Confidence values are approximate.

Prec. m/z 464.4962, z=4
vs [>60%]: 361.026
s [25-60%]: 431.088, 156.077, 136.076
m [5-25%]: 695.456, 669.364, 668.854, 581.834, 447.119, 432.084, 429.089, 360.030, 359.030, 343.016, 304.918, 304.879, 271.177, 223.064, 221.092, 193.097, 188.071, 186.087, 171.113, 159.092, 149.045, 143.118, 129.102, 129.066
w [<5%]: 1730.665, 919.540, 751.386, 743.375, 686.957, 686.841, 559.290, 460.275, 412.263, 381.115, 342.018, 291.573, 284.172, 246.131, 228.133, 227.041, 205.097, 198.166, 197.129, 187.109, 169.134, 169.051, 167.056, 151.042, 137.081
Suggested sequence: GAGLGYSSGWSHGLIKKH, 99%
Mods: none
Molecular formula: C84H127N25O23
Error: +1.1 ppm
Share of listed intensity explained: 26%
Backbone bonds with an ion: 9 of 17
Measured neutral mass: 1853.956 Da
Stretches of unproven order: G1-A2, L4-Y6, G9-W10, S11-H12, G13-I15
Fragment ions: b2 at 129.066; immonium Y at 136.076; immonium Y 13C at 137.081; y1 at 156.077; immonium W at 159.092; b3 at 186.087; int GLG at 228.133; y2 at 284.172; y3 at 412.263; y8 2+ at 460.275; y10 2+ at 581.834; y12 2+ at 668.854; y6 at 695.456; y8 at 919.540

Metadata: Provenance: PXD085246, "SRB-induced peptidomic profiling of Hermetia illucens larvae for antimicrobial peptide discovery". Sampled organism(s): Hermetia illucens. Experimental condition: material: whole larvae; time: fifth-instar larvae, 24 h after challenge; treatment: untreated control; extract: 8 M urea lysate, ultrafiltration filtrate (peptides). No protease was used to prepare these peptides. Mass spectrometer Q Exactive HF-X, fragmentation HCD.